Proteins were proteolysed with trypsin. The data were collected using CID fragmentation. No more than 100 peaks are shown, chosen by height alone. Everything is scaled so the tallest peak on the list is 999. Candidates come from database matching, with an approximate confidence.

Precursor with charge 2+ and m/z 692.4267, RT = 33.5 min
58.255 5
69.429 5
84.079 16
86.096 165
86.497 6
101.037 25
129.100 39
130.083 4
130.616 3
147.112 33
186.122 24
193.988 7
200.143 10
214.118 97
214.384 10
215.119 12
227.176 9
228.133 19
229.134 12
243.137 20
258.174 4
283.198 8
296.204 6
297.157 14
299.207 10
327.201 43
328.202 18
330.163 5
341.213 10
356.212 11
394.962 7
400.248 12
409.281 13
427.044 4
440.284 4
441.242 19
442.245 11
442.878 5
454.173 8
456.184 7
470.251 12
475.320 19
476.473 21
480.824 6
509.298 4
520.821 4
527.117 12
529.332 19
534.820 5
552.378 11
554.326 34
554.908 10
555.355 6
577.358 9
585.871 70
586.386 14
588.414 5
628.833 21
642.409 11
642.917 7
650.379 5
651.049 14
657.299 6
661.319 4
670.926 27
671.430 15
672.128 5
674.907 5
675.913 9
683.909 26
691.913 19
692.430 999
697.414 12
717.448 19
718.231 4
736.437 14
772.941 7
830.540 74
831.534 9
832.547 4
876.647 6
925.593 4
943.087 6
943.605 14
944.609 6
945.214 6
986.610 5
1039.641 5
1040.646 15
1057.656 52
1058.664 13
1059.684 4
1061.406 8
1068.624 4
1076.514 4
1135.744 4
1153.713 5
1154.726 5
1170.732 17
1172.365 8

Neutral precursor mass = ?
Take the m/z, subtract 1.00728, multiply what remains by 2, and you get 1382.839 Da.

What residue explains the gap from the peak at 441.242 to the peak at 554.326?
Spacing 113.084 -> leucine or isoleucine (L/I), residue mass 113.084.

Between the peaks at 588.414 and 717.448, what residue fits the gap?
The peaks are 129.034 apart, matching glutamate (E) with residue mass 129.043.

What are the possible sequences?
(+43.01)-GILNILELSLKK, strong, 85%

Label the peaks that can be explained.
692.430  prec^2
86.096  immonium L/I
214.118  b2
830.540  y7
585.871  y10^2
1057.656  y9
327.201  b3
129.100  y1-H2O
554.326  b5
147.112  y1
683.909  prec-NH3^2
101.037  b1
186.122  a2
529.332  y9^2
228.133  int. LN
441.242  b4
475.320  y4
717.448  y6
328.202  b3 13C
1170.732  y10
84.079  immonium K-NH3
1040.646  y9-NH3
943.605  y8
1058.664  y9 13C
642.409  y11^2
442.245  b4 13C
299.207  a3
227.176  int. IL
577.358  y10-NH3^2
944.609  y8 13C
650.379  b6-NH3
588.414  y5
330.163  int. ELS
1153.713  y10-NH3
1039.641  y9-H2O
1154.726  y10-NH3 13C
520.821  y9-NH3^2
130.083  y1-NH3
925.593  y8-H2O

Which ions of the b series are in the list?
b1, b2, b3, b4 and b5.

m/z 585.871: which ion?
m/z 585.871 is labelled y10^2, which refers to the last 10 residues (LNILELSLKK), charge 2+.